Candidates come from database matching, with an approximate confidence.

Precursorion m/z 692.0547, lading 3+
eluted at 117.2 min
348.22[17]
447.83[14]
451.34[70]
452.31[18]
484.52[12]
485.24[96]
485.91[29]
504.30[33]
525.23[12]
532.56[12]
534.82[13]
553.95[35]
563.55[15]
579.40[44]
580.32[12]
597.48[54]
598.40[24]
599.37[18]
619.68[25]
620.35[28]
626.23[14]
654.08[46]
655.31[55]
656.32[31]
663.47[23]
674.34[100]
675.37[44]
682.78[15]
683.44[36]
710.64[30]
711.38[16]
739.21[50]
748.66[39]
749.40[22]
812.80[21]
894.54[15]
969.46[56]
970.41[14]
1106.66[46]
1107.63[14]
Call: (tmtpro)-NAAENM(ox)LEILGFK(tmtpro), 90%
Modifications: a TMTpro tag on the N-terminus, oxidation on M6 and a TMTpro tag on K13
Chemical formula: C80[13C]14H154N18[15N]4O27S
Precursor mass error: -0.1 ppm
Share of listed intensity explained: 27%
Backbone bonds with an ion: 5 of 12
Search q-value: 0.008
From protein: Double-stranded RNA-binding protein Staufen homolog 1 (STAU1, O95793)
Protein positions: 343-355
Organism: Homo sapiens
Residues the ladder does not order: N1-E8
Matched peaks: 451.34 y_1+; 452.31 y_1+ isotope; 597.48 b_8++; 654.08 b_9++; 655.31 y_3+; 710.64 b_10++; 739.21 b_11++; 812.80 b_12++

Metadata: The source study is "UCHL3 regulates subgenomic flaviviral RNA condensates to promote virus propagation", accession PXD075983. The sample was sourced from Homo sapiens. Sample details: strain: HEK293; material: streptavidin pulldown of cell lysate; extract: biotinylated proteins (BASU proximity labelling, streptavidin enrichment); mixed conditions: ZIKV sfRNA-BoxB or control RNA motif, Zika virus or mock infection. Proteins were proteolysed with trypsin. Setup: Q Exactive HF, CID. Fragment m/z values are accurate only to about 0.5.